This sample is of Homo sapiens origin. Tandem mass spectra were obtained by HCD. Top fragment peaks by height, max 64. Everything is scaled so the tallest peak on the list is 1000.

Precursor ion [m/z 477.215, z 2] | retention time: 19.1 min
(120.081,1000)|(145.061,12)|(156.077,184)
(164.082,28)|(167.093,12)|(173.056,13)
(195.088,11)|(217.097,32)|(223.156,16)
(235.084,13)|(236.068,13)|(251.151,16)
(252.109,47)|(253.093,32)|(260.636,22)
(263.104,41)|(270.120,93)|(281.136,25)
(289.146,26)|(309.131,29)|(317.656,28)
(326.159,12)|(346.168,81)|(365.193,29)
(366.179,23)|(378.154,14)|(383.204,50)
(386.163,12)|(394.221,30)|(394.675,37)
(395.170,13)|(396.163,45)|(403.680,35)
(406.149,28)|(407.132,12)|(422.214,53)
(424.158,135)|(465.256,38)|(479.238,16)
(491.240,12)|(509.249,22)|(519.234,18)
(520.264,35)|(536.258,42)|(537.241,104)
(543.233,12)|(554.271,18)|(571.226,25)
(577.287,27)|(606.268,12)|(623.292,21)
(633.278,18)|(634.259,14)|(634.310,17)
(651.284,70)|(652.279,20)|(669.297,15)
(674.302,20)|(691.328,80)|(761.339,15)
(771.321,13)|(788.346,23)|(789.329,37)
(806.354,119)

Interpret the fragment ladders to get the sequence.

With m/z 477.215 and charge 2+, the precursor has a neutral mass of 952.415 Da.

We read the y series from the C-terminus, starting from water plus a proton (19.018):
y1 156.077: +137.059 = H
y2 270.120: +114.043 = N
y3 383.204: +113.084 = L/I
y4 520.264: +137.060 = H
y5 577.287: +57.023 = G
y6 634.310: +57.023 = G
y7 691.328: +57.018 = G
y8 806.354: +115.026 = a mass that would fit D
Between the last y ion and the whole peptide (MH+): 147.07 = F

b series, read from the N-terminus, starting from a proton (1.007):
b2 263.104: +262.097 = tentatively D + F, or M + M, order unknown
b ion 571.226: +308.122 = residues left unassigned
From the last b ion up to MH+ less water: 364.19 = residues left unassigned

The steps fix F[115.026 Da]GGGHLNH, where a mass stands for residues that they leave open. Each L may be isoleucine.

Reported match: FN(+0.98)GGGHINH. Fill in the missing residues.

115.026 Da is N(+0.98), whose residues add up to 115.027.
The whole peptide comes to 952.415 Da, against 952.415 measured.

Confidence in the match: very high, 99%
Interpreted peaks: {"120.081": "immonium F", "156.077": "y1", "806.354": "y8", "270.120": "y2", "346.168": "y7^2", "691.328": "y7", "422.214": "internal GHIN", "383.204": "y3", "252.109": "y2-H2O", "263.104": "b2", "789.329": "y8-NH3", "403.680": "y8^2", "520.264": "y4", "253.093": "y2-NH3", "365.193": "y3-H2O", "309.131": "internal GGGH", "317.656": "y6^2", "577.287": "y5", "289.146": "y5^2", "571.226": "b6", "366.179": "y3-NH3", "260.636": "y4^2", "674.302": "y7-NH3", "634.310": "y6", "251.151": "internal HI", "223.156": "internal HI-CO", "395.170": "y8-NH3^2", "173.056": "internal N(+0.98)G", "145.061": "internal N(+0.98)G-CO", "543.233": "a6", "167.093": "internal GH-CO", "195.088": "internal GH"}